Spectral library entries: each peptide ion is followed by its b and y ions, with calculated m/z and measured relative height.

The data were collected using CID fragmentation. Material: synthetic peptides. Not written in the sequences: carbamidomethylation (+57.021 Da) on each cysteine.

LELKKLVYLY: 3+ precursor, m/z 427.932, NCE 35
1) 182.081 [40%] = y1
2) 243.134 [25%] = b2
3) 295.165 [2%] = y2
4) 356.218 [4%] = b3
5) 412.784 [21%] = b7^2
6) 458.229 [2%] = y3
7) 494.315 [7%] = b8^2
8) 520.331 [14%] = y8^2
9) 550.858 [100%] = b9^2
10) 584.852 [5%] = y9^2
11) 824.560 [2%] = b7
12) 987.624 [2%] = b8

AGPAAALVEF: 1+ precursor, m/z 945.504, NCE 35
1) 368.193 [4%] = b5
2) 394.197 [2%] = y3
3) 439.230 [11%] = b6
4) 507.281 [6%] = y4
5) 552.314 [45%] = b7
6) 578.318 [3%] = y5
7) 649.356 [2%] = y6
8) 651.382 [100%] = b8
9) 780.425 [89%] = b9
10) 817.445 [7%] = y8

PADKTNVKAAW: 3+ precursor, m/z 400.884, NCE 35
1) 159.094 [9%] = imm W
2) 169.097 [7%] = b2
3) 205.097 [24%] = y1
4) 206.613 [3%] = b4^2
5) 257.137 [2%] = b5^2
6) 276.134 [5%] = y2
7) 284.124 [8%] = b3
8) 287.671 [1%] = y5^2
9) 314.158 [3%] = b6^2
10) 344.692 [19%] = y6^2
11) 347.171 [3%] = y3
12) 363.693 [10%] = b7^2
13) 395.216 [59%] = y7^2
14) 412.219 [7%] = b4
15) 427.740 [10%] = b8^2
16) 459.264 [7%] = y8^2
17) 463.259 [18%] = b9^2
18) 475.266 [11%] = y4
19) 498.777 [53%] = b10^2
20) 513.267 [2%] = b5
21) 516.777 [32%] = y9^2
22) 552.296 [100%] = y10^2
23) 574.335 [7%] = y5
24) 627.310 [1%] = b6
25) 688.378 [6%] = y6
26) 726.378 [4%] = b7
27) 789.425 [4%] = y7

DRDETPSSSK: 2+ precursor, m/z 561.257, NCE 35
1) 234.145 [5%] = y2
2) 272.135 [3%] = b2
3) 309.130 [1%] = b5^2
4) 321.177 [5%] = y3
5) 357.656 [1%] = b6^2
6) 387.162 [7%] = b3
7) 401.172 [3%] = b7^2
8) 408.209 [3%] = y4
9) 488.204 [10%] = b9^2
10) 503.744 [100%] = y9^2
11) 505.262 [34%] = y5
12) 516.205 [11%] = b4
13) 606.309 [10%] = y6
14) 617.253 [20%] = b5
15) 735.352 [5%] = y7
16) 801.337 [10%] = b7
17) 850.379 [5%] = y8
18) 888.369 [11%] = b8
19) 975.401 [16%] = b9

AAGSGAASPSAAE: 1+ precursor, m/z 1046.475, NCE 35
1) 377.167 [1%] = y4
2) 415.194 [2%] = b6
3) 474.219 [83%] = y5
4) 486.231 [3%] = b7
5) 561.251 [55%] = y6
6) 573.263 [20%] = b8
7) 632.289 [13%] = y7
8) 670.315 [4%] = b9
9) 703.326 [5%] = y8
10) 757.348 [18%] = b10
11) 760.347 [12%] = y9
12) 828.385 [63%] = b11
13) 847.379 [5%] = y10
14) 899.422 [100%] = b12
15) 904.401 [43%] = y11
16) 975.438 [2%] = y12

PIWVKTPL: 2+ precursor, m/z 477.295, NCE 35
1) 211.144 [34%] = b2
2) 229.155 [14%] = y2
3) 330.202 [6%] = y3
4) 363.221 [5%] = b6^2
5) 372.226 [5%] = y6^2
6) 397.223 [22%] = b3
7) 411.747 [3%] = b7^2
8) 428.768 [9%] = y7^2
9) 458.297 [19%] = y4
10) 496.292 [11%] = b4
11) 557.366 [15%] = y5
12) 624.387 [5%] = b5
13) 725.434 [22%] = b6
14) 743.445 [100%] = y6
15) 822.487 [1%] = b7
16) 856.529 [3%] = y7

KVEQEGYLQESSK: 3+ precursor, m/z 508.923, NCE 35
1) 228.171 [1%] = b2
2) 234.145 [5%] = y2
3) 289.643 [11%] = y5^2
4) 307.661 [4%] = b5^2
5) 321.177 [10%] = y3
6) 336.172 [7%] = b6^2
7) 346.185 [50%] = y6^2
8) 357.213 [5%] = b3
9) 417.703 [37%] = b7^2
10) 427.716 [16%] = y7^2
11) 450.219 [35%] = y4
12) 456.227 [9%] = y8^2
13) 474.245 [70%] = b8^2
14) 485.272 [5%] = b4
15) 520.748 [2%] = y9^2
16) 538.275 [20%] = b9^2
17) 578.278 [100%] = y5
18) 584.778 [4%] = y10^2
19) 602.796 [22%] = b10^2
20) 614.314 [7%] = b5
21) 646.312 [17%] = b11^2
22) 649.299 [2%] = y11^2
23) 671.336 [38%] = b6
24) 689.828 [10%] = b12^2
25) 691.362 [57%] = y6
26) 698.833 [1%] = y12^2
27) 834.399 [59%] = b7
28) 854.425 [8%] = y7
29) 911.447 [3%] = y8
30) 947.483 [8%] = b8

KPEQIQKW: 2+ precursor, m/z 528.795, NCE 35
1) 205.097 [42%] = y1
2) 226.155 [7%] = b2
3) 242.132 [1%] = b4^2
4) 287.671 [2%] = y4^2
5) 333.192 [11%] = y2
6) 355.198 [4%] = b3
7) 416.222 [2%] = y6^2
8) 426.751 [100%] = b7^2
9) 461.251 [2%] = y3
10) 464.748 [2%] = y7^2
11) 483.256 [4%] = b4
12) 574.335 [1%] = y4
13) 596.340 [3%] = b5
14) 724.399 [7%] = b6
15) 852.494 [34%] = b7
16) 928.489 [17%] = y7